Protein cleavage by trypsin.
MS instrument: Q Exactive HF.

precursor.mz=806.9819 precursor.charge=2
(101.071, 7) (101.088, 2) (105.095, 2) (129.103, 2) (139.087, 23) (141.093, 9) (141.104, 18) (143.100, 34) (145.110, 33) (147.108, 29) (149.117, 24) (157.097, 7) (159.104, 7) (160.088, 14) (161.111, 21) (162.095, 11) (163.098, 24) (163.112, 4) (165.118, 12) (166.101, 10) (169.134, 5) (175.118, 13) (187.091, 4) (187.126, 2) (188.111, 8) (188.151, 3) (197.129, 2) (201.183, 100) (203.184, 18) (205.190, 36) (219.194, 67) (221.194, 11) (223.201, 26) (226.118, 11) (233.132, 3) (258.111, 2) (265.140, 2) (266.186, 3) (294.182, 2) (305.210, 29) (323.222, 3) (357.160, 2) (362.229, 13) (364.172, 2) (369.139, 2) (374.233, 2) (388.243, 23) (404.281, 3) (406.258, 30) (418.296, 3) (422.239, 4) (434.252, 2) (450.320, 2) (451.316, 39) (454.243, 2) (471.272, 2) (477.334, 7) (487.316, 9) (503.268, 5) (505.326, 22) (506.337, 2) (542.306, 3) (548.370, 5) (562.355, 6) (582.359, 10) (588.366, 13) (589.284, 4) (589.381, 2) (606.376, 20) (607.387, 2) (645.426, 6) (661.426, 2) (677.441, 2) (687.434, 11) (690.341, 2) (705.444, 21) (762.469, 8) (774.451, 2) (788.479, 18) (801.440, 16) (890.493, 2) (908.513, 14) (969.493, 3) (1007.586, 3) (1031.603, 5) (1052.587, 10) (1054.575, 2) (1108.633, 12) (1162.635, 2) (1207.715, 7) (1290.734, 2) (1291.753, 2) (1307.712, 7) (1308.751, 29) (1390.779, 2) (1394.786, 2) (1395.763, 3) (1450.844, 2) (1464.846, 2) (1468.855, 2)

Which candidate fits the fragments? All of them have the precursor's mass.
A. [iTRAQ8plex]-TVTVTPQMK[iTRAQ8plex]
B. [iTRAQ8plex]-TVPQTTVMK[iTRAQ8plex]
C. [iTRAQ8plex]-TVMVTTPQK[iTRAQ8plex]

Pick A, [iTRAQ8plex]-TVTVTPQMK[iTRAQ8plex]. For the b and y ions, the match counts are 12 for A, 8 for B and 6 for C.

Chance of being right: 99%
Fragment matches: y1 (451.316), y2 (582.359), y5 (908.513), y6 (1007.586), y7 (1108.633), y8 (1207.715), b1 (406.258), b2 (505.326), b3 (606.376), b4 (705.444), b7 (1031.603), b8 (1162.635), y5-H2O (890.493), b2-H2O (487.316), b3-H2O (588.366), b4-H2O (687.434), b5-H2O (788.479), a2 (477.334), int. PQM (357.160), Imm-Q (101.071), intact tag (305.210)